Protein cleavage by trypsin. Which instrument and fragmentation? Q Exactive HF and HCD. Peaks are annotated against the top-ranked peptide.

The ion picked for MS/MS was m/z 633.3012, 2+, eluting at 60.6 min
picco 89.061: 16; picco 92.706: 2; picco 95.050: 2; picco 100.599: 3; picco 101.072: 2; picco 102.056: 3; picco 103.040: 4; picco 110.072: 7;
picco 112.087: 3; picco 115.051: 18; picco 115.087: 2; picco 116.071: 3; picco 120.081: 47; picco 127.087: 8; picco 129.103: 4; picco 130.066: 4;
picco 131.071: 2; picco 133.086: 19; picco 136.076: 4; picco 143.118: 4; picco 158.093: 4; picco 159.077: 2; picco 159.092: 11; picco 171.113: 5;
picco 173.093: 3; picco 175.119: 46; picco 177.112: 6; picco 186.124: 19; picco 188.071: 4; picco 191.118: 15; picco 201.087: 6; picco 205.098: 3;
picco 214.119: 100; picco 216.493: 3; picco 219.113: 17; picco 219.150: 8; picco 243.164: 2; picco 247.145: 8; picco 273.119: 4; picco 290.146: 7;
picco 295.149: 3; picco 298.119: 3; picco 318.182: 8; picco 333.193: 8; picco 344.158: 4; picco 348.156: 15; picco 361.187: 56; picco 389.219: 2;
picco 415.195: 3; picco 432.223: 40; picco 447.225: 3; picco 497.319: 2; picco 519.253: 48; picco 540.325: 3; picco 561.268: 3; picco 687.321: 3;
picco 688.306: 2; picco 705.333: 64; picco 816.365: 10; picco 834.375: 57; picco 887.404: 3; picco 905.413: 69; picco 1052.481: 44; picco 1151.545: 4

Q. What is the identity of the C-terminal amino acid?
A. Arginine, i.e. R.

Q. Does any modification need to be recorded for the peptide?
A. Yep: carbamylation on the N-terminus.

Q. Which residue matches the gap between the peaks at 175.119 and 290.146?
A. Subtraction gives 115.027, which matches the residue mass of aspartate (D) (115.027).

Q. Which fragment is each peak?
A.
175.119: y(1) +R
290.146: y(2) +D
519.253: y(5) +SAA
705.333: y(6) +W
1052.481: y(9) +FAE
1151.545: y(10) +V
115.051: b(1) +[+43.0058]-A
214.119: b(2) +V
361.187: b(3) +F
432.223: b(4) +A
561.268: b(5) +E
834.375: b(7) +WS
905.413: b(8) +A
158.093: y(1)-NH3
273.119: y(2)-NH3
344.158: y(3)-NH3
415.195: y(4)-NH3
687.321: y(6)-H2O
688.306: y(6)-NH3
816.365: b(7)-H2O
887.404: b(8)-H2O
186.124: a(2)
333.193: a(3)
159.077: SA internal
173.093: AE-CO internal
191.118: FA-CO internal
201.087: AE internal
219.113: FA internal
219.150: VF-CO internal
247.145: VF internal
318.182: VFA internal
348.156: FAE internal
447.225: VFAE internal
102.056: Imm-E
112.087: Imm-R-NH3
120.081: Imm-F
159.092: Imm-W

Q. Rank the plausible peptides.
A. {"[+43.0058]-AVFAEWSAADR": 0.90}